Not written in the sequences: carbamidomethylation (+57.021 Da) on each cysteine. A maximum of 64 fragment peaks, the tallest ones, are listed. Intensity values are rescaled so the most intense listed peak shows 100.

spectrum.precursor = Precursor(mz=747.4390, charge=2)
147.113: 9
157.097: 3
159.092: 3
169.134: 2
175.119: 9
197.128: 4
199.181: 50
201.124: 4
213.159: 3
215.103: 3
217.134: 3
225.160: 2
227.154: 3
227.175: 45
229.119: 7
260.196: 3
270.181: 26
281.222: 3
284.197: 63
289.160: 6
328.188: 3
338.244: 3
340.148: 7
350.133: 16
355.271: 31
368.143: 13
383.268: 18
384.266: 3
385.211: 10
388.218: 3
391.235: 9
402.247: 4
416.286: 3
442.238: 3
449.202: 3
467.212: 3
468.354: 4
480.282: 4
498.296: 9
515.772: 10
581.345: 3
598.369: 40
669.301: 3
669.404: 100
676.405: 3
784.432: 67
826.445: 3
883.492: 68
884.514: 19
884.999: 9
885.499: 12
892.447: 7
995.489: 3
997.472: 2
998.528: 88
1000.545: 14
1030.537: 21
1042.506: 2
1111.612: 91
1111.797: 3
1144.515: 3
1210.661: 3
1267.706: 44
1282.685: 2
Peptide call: LLGVLDVDAPVLNR (confident)
PTMs: none | Molecular formula: C67H116N18O20 | Explained intensity: 71% | Bond coverage: 10 of 13 | Taxon: Bdellovibrio bacteriovorus
Assigned peaks: 157.097 is int. GV, 169.134 is int. PV-CO, 175.119 is y1, 197.128 is int. PV, 199.181 is a2, 201.124 is int. LD-CO, 213.159 is int. VL, 215.103 is int. DV, 227.175 is b2, 229.119 is int. LD, 270.181 is int. LGV, 284.197 is b3, 289.160 is y2, 328.188 is int. VLD, 355.271 is a4, 383.268 is b4, 385.211 is int. GVLD, 402.247 is y3, 581.345 is y5-NH3, 598.369 is y5, 669.404 is y6, 784.432 is y7, 998.528 is y9, 1111.612 is y10, 1267.706 is y12

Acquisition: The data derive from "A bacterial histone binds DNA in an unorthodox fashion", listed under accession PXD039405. Recorded for this sample: organism: Bdellovibrio bacteriovorus; material: cells; extract: whole cell extract; method: Q Exactive, HCD, 120 min gradient. The proteins underwent trypsin digestion. The peptide ions were fragmented by HCD.